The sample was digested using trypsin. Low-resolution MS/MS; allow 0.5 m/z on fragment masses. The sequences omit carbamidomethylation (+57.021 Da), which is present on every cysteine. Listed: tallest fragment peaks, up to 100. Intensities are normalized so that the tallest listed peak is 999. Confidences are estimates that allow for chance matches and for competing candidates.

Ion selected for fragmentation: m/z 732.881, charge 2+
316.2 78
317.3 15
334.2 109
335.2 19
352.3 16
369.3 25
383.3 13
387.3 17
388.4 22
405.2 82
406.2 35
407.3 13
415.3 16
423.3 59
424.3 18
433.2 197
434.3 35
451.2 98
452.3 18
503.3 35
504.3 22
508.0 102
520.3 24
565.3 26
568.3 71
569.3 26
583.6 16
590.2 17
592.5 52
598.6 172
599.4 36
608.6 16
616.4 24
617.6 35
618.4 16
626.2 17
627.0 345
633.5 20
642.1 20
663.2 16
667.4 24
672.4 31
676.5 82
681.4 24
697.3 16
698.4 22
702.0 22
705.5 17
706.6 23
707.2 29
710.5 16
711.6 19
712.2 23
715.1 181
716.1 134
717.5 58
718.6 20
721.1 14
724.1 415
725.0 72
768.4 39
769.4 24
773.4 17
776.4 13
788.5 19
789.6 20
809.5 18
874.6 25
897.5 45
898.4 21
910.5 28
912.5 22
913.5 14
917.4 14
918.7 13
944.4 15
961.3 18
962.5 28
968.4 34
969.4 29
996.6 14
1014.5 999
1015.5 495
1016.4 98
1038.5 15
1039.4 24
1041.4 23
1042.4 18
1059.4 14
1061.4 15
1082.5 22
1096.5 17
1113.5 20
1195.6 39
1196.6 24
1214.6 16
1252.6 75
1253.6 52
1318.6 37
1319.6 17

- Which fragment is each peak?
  [(388.4, "y3 +IQK"), (503.3, "y4 +D"), (616.4, "y5 +L"), (717.5, "y6 +T"), (1014.5, "y9 +PEA"), (508.0, "y9++"), (1113.5, "y10 +V"), (451.2, "b4"), (962.5, "b9"), (1318.6, "b12 +DIQ"), (334.2, "b3-H2O"), (433.2, "b4-H2O"), (423.3, "a4"), (520.3, "a5"), (724.1, "precursor-H2O++"), (434.3, "b4-H2O isotope"), (452.3, "b4 isotope"), (718.6, "y6 isotope"), (1015.5, "y9 isotope"), (1319.6, "b12 isotope")]

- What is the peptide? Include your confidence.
  YSTVPEATLDIQK (confidence 0.99)

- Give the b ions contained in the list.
  b4, b9 and b12.